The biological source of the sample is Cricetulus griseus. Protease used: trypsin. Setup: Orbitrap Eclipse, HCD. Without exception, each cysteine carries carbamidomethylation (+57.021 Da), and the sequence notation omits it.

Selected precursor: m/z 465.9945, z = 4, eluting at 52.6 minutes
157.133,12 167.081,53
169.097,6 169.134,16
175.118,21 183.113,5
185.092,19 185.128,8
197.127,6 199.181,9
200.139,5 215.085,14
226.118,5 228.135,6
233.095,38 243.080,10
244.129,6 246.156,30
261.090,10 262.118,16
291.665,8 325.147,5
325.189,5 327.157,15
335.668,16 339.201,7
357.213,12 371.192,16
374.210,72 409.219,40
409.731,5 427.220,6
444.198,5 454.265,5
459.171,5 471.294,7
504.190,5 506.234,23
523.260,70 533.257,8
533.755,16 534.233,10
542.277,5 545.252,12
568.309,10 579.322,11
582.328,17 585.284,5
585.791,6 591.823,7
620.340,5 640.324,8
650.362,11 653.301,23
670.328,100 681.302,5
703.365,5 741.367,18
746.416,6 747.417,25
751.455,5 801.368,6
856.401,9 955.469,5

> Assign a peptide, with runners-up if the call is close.
DKLPQPVQVDPVTHCK [99%]

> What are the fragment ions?
444.198 y3; 545.252 y4; 741.367 y6; 371.192 y6++; 856.401 y7; 955.469 y8; 640.324 y11++; 427.220 y11+++; 244.129 b2; 357.213 b3; 454.265 b4; 582.328 b5; 291.665 b5++; 533.257 y9-H2O++; 533.755 y9-NH3++; 226.118 b2-H2O; 339.201 b3-H2O; 650.362 b12-NH3++
Probably co-isolated: EMFNYAR (2+), giving 175.118 y1; 246.156 y2; 261.090 b2; 409.219 y3; 523.260 y4; 670.328 y5; 801.368 y6